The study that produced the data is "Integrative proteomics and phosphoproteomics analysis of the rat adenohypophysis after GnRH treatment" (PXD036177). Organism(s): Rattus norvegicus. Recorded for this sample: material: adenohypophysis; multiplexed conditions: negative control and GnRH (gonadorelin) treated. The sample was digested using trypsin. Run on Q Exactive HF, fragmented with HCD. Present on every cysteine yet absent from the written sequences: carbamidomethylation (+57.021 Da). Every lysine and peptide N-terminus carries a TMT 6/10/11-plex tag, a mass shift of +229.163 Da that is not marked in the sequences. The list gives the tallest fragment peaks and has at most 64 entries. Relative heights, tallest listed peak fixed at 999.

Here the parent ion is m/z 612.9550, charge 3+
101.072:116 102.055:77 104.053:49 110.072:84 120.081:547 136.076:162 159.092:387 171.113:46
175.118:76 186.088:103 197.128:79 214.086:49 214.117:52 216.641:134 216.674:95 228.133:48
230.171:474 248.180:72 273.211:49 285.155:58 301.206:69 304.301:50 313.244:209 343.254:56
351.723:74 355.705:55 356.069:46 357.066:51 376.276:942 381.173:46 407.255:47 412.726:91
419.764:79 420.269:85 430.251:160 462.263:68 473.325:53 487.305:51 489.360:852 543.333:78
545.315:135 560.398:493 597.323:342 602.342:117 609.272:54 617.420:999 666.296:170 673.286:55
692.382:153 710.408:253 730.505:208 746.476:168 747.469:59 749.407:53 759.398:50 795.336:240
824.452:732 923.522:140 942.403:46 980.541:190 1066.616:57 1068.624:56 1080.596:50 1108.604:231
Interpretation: ISDFLNSFDM[Oxidation]SCR
Confidence in the match: high
Modified residues: oxidation on M10 | Chemical formula: C75[13C]4H122N19[15N]O26S2 | Monoisotopic mass: 1835.8385 Da | Error: +2.5 ppm | Share of listed intensity explained: 14% | Backbone bonds with an ion: 4 of 12 | Organism: Rattus norvegicus | Measured neutral mass: 1835.843 Da | Residues the ladder does not order: S2-D3, L5-C12
What each peak is: {"M immonium": 104.053, "F immonium": 120.081, "y1": 175.118, "tag ion": 230.171, "b1": 343.254, "b3": 545.315, "b4": 692.382}